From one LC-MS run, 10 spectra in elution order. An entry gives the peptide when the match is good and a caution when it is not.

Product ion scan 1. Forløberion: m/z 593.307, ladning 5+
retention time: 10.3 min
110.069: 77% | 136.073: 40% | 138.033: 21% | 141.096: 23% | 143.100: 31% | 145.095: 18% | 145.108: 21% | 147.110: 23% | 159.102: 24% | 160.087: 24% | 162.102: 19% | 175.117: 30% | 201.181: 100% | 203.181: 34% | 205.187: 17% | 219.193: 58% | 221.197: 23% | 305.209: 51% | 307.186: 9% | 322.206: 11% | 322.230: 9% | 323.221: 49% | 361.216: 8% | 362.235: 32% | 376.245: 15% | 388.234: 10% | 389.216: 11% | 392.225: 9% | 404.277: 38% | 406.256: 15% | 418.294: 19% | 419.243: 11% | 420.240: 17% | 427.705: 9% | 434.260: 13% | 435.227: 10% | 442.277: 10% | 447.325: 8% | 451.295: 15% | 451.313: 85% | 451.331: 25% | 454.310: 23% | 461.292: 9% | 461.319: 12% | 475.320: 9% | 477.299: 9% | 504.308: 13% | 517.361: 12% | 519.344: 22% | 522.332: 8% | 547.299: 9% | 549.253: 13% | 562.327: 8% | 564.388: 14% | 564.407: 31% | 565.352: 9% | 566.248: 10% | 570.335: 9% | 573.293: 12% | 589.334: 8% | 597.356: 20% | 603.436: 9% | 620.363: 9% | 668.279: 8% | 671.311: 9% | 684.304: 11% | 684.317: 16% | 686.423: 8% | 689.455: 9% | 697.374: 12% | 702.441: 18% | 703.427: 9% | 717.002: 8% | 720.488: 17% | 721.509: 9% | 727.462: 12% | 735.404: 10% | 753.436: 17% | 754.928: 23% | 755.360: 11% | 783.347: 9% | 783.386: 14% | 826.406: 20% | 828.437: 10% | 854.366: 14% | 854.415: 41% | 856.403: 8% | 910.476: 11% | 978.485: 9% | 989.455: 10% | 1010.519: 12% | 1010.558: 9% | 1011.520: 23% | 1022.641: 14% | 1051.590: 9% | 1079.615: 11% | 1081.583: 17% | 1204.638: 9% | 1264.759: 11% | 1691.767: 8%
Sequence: no confident match

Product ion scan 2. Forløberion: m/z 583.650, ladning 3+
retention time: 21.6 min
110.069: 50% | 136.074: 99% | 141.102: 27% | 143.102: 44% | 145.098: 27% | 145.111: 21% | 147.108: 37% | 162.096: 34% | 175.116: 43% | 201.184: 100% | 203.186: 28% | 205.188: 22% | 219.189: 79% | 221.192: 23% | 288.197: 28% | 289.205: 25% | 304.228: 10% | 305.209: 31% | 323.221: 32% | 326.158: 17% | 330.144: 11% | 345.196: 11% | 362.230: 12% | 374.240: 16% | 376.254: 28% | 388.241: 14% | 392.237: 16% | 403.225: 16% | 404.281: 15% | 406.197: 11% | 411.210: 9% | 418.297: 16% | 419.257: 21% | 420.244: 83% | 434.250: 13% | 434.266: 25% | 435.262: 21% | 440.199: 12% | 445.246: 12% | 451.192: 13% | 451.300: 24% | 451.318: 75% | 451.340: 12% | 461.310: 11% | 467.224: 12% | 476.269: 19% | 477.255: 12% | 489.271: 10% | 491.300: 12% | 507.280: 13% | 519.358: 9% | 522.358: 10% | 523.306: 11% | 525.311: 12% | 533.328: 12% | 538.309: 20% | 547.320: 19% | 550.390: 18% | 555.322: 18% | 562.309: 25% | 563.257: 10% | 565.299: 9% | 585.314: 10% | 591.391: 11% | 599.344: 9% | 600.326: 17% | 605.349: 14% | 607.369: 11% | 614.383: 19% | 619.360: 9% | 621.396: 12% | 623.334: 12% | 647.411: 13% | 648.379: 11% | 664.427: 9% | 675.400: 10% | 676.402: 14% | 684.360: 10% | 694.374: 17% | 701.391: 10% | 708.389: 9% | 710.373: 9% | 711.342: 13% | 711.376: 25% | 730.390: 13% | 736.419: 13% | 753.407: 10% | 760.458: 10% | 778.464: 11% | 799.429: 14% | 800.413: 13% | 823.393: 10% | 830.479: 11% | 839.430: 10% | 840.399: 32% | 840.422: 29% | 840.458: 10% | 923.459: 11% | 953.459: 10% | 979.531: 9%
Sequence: no reliable match

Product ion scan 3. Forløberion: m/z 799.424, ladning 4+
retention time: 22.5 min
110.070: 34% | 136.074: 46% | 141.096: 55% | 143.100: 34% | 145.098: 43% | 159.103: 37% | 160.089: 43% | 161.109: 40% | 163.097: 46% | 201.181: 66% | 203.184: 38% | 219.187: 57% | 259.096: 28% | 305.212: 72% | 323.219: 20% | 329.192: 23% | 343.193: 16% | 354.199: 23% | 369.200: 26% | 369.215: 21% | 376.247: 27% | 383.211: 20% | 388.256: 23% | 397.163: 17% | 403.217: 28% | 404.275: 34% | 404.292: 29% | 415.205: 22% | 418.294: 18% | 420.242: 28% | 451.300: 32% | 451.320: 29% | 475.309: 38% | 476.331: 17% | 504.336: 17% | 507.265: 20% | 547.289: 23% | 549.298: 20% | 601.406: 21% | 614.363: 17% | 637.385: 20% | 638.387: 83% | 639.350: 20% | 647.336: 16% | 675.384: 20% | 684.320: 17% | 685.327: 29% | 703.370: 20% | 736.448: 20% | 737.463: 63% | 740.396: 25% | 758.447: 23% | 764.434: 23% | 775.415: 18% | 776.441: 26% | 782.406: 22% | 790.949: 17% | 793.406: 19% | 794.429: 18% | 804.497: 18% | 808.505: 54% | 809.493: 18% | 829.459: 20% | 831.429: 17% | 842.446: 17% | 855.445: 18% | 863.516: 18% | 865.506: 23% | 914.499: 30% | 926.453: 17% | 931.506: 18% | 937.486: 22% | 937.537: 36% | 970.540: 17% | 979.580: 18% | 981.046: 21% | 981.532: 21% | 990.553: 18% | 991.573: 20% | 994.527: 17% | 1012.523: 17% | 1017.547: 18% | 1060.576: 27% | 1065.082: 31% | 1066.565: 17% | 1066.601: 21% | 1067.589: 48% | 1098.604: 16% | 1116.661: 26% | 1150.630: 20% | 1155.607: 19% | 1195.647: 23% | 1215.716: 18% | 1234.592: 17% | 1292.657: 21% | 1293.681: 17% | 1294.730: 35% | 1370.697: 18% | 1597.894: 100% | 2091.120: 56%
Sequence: no reliable match

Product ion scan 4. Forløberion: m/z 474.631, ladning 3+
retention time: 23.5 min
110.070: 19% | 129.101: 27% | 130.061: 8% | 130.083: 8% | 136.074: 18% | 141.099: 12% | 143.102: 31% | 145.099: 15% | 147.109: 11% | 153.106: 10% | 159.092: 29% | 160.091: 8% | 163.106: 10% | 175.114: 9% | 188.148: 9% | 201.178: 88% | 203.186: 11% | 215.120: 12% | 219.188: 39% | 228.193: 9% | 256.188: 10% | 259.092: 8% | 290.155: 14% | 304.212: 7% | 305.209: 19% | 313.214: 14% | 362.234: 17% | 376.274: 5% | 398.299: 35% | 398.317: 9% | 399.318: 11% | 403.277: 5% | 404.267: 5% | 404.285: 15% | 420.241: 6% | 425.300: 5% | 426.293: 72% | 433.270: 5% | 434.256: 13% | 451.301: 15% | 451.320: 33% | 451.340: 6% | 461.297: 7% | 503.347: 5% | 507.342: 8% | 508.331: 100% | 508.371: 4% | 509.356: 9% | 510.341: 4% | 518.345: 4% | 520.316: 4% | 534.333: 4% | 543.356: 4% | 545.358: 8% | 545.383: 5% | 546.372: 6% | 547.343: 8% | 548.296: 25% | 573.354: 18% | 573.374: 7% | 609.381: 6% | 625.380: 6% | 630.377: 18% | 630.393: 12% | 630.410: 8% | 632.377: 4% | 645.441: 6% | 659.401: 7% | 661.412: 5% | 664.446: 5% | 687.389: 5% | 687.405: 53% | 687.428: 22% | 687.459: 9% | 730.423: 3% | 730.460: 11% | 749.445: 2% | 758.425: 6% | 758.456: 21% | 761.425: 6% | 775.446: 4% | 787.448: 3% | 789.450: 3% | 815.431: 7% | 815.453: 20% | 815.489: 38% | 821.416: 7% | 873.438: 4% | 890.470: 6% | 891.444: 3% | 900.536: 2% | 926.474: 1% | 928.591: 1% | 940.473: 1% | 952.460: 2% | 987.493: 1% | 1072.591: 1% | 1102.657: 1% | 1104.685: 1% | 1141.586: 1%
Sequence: [+304.2054]-DPIGAGRK[+304.2054]
Certainty: leaning
Marked peaks: 304.21 = y2++, 420.24 = b1, 451.32 = y1, 630.38 = b3, 659.40 = a4, 664.45 = y3, 687.41 = b4, 758.43 = b5, 815.45 = b6

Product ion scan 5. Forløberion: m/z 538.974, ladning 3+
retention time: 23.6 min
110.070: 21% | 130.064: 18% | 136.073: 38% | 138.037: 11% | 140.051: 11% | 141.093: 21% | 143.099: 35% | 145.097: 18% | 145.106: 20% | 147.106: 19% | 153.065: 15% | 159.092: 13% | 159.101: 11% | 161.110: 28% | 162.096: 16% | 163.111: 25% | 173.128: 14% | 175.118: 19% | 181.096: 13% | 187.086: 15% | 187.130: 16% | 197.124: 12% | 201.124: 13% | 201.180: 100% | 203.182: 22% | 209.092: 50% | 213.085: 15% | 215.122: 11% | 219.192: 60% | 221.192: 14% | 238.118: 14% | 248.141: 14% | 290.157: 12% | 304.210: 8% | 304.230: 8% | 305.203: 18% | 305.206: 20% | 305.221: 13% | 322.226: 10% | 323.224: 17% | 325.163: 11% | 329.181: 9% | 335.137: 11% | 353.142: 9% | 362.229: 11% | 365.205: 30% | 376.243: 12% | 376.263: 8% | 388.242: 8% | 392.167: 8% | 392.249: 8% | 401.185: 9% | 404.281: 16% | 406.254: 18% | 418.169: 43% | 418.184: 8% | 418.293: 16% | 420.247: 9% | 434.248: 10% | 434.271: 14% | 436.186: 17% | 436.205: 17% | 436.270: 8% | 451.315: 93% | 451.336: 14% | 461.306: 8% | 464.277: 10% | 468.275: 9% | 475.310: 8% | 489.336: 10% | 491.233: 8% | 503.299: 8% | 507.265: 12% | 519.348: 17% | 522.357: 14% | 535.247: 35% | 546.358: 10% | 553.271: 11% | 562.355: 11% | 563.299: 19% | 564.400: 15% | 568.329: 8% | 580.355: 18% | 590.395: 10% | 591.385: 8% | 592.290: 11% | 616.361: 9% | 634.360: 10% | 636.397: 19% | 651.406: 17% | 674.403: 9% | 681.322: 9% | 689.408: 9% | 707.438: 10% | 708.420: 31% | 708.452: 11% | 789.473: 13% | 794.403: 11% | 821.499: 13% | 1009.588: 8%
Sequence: unassigned

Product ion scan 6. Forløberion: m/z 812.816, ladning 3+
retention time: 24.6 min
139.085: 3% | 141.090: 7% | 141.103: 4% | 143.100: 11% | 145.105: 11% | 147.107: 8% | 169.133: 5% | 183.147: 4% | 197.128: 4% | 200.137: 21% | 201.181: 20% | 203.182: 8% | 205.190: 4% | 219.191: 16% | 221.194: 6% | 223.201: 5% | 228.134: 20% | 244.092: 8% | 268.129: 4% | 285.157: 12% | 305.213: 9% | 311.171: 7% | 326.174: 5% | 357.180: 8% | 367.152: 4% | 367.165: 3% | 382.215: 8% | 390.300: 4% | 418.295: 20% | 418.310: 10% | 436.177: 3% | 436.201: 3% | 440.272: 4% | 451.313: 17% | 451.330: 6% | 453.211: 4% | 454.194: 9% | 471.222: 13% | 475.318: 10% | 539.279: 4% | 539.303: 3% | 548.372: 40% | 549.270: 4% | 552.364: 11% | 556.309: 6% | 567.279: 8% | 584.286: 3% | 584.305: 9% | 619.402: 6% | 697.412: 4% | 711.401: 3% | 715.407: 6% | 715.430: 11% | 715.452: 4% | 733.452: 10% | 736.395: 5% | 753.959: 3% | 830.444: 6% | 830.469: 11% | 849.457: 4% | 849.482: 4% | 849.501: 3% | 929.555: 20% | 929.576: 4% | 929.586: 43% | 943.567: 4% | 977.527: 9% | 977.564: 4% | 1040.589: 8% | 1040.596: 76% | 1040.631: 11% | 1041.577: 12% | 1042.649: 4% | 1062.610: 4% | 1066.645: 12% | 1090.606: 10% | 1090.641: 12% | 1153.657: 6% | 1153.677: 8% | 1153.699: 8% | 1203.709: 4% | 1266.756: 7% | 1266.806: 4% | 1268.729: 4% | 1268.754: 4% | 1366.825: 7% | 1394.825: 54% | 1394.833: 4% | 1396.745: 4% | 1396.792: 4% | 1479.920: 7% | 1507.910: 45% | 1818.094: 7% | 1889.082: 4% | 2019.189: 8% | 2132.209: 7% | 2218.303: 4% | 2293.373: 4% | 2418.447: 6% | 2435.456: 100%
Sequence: unknown

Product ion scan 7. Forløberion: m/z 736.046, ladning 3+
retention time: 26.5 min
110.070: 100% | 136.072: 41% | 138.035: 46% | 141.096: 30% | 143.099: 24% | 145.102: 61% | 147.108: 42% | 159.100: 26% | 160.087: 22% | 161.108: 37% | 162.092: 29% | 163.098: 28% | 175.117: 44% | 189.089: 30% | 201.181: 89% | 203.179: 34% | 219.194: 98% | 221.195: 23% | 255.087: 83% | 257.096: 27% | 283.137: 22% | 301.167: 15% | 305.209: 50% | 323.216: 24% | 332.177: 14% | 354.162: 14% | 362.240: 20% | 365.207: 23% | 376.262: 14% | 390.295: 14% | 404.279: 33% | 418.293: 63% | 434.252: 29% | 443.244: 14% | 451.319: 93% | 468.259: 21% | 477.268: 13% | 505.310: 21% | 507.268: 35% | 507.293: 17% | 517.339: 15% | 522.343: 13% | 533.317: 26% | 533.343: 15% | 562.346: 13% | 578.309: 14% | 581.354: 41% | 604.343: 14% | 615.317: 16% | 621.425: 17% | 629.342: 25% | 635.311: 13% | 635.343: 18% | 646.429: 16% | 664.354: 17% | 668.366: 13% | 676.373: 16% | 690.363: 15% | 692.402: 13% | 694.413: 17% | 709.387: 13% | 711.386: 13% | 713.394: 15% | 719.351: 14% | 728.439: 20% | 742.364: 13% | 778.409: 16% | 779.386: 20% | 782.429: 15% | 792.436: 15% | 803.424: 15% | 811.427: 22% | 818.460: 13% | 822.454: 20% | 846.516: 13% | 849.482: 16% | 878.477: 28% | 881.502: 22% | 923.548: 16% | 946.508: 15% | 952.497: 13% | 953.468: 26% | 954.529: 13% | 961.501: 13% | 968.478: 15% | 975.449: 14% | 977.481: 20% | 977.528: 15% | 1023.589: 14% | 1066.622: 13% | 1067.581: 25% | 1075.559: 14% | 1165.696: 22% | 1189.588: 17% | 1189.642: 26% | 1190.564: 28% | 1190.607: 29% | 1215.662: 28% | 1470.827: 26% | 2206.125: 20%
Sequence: not identified

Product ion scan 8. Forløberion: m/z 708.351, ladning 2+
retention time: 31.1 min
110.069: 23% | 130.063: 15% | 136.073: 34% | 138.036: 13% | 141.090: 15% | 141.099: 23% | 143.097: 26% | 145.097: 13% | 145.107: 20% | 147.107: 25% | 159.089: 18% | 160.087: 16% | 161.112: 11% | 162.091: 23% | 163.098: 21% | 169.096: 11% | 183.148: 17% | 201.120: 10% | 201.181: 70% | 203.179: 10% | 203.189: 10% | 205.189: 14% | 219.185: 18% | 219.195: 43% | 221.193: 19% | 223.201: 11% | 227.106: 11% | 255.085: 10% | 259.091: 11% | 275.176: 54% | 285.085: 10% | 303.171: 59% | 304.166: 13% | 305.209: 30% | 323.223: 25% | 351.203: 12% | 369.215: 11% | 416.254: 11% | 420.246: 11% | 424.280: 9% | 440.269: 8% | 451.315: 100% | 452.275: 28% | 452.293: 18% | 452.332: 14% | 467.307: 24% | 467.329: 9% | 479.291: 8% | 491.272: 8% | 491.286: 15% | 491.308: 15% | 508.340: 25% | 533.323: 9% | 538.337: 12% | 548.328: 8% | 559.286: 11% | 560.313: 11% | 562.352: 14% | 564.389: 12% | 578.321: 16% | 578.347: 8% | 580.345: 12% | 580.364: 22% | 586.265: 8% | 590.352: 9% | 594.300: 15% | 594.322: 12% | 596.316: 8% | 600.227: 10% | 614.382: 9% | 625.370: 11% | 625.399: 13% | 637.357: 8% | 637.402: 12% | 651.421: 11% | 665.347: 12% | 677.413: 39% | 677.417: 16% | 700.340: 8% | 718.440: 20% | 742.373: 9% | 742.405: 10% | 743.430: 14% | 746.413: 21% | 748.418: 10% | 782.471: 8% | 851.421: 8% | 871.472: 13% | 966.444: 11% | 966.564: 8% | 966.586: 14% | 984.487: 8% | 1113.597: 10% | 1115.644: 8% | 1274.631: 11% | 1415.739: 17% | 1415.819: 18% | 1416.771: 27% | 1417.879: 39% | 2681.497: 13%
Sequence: unknown

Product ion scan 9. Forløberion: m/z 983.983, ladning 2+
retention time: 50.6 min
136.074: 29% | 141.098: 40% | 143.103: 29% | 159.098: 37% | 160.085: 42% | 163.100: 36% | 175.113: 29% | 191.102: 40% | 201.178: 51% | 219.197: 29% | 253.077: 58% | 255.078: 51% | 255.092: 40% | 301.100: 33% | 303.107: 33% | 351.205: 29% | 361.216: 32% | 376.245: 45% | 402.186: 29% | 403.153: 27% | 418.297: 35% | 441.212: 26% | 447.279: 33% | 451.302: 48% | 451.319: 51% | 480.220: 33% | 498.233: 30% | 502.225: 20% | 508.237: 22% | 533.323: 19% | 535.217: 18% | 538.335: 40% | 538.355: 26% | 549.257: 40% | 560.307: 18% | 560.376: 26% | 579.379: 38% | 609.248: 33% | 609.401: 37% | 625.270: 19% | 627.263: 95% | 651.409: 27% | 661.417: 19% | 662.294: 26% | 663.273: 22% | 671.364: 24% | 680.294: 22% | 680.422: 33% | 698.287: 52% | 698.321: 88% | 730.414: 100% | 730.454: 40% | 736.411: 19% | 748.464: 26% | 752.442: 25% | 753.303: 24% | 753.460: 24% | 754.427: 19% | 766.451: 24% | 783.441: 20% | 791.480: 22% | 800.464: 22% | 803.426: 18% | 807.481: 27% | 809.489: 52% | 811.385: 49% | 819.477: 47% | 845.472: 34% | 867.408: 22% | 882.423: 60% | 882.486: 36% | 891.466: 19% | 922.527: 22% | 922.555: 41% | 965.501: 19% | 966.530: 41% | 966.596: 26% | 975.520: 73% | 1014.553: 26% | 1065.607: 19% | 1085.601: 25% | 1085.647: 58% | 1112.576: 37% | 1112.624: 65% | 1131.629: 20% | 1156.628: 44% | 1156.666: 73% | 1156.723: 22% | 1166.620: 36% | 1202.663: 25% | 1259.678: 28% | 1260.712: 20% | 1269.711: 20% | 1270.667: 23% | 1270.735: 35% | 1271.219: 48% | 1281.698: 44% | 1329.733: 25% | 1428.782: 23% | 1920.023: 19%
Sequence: not identified

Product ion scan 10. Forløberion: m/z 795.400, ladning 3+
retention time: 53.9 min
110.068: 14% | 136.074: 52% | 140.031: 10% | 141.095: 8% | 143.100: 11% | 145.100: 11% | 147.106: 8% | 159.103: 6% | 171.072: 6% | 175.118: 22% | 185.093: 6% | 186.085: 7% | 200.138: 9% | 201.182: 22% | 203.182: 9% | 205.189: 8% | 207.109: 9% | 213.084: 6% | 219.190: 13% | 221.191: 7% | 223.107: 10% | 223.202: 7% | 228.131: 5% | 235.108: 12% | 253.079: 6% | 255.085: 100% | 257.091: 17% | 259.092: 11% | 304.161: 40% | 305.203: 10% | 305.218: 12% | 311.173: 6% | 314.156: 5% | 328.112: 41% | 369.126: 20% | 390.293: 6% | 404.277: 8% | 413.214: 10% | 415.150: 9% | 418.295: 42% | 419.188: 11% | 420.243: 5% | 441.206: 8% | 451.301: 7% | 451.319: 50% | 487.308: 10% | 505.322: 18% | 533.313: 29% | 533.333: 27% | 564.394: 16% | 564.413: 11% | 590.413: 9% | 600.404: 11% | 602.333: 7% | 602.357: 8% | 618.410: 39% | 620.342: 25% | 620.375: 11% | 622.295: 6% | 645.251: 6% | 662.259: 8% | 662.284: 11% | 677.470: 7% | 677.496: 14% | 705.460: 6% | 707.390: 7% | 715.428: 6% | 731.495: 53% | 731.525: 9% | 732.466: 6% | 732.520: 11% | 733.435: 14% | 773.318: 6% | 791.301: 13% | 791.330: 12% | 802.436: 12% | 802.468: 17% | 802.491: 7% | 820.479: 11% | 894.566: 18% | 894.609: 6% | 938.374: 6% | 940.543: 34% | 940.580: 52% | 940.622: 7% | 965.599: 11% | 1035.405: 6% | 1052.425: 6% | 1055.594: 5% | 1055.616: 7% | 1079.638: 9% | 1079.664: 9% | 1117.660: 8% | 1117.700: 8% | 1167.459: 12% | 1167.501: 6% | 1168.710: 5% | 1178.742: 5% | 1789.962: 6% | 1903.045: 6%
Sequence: no peptide assigned
Part of the spectrum fits: [+304.2054]-ISLLYANVSPDDILLK[+304.2054] [z=3] - 451.32 = y1, 618.41 = b3, 731.50 = b4, 894.57 = b5, 965.60 = b6, 1079.64 = b7

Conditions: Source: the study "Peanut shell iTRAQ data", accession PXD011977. Sampled organism(s): Arachis hypogaea. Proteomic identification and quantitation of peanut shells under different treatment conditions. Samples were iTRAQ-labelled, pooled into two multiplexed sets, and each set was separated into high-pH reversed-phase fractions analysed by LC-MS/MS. Experimental condition: run type: fraction series; material: shell; extract: high-pH reversed-phase peptide fraction; itraq channels: mixed treatment conditions. Proteolysis: trypsin. Analysis was carried out on TripleTOF 5600.